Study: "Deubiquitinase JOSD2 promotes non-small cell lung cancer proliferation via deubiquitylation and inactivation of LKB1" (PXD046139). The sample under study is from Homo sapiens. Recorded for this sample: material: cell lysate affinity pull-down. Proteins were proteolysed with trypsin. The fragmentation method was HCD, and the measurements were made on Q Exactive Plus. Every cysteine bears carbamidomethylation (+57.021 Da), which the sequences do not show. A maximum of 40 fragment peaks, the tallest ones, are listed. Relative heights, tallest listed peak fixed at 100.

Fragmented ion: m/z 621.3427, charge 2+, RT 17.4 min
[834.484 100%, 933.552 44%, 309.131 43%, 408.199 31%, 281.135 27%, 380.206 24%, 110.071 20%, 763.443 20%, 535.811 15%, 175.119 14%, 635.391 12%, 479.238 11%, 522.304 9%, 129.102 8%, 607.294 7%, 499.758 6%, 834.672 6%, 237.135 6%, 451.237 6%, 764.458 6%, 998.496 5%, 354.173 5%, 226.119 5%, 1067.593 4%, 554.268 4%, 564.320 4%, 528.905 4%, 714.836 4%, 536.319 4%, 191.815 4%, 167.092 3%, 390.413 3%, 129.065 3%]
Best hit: GGGHVAQIYAIR (prob. 99%)
Modified residues: none
Monoisotopic mass: 1240.6677 Da
Precursor error: +2.6 ppm
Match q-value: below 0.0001
Source protein: Small ribosomal subunit protein uS9 (RPS16, P62249)
Position in protein: 74-85
Taxon: Homo sapiens
Residues the ladder does not order: Y9-I11
Peak assignments: {"110.071": "imm(H)", "175.119": "y1", "237.135": "HV internal", "281.135": "a4", "309.131": "b4", "380.206": "a5", "408.199": "b5", "479.238": "b6", "522.304": "y4", "535.811": "y9^2+", "564.320": "y10^2+", "607.294": "b7", "635.391": "y5", "763.443": "y6", "834.484": "y7", "933.552": "y8"}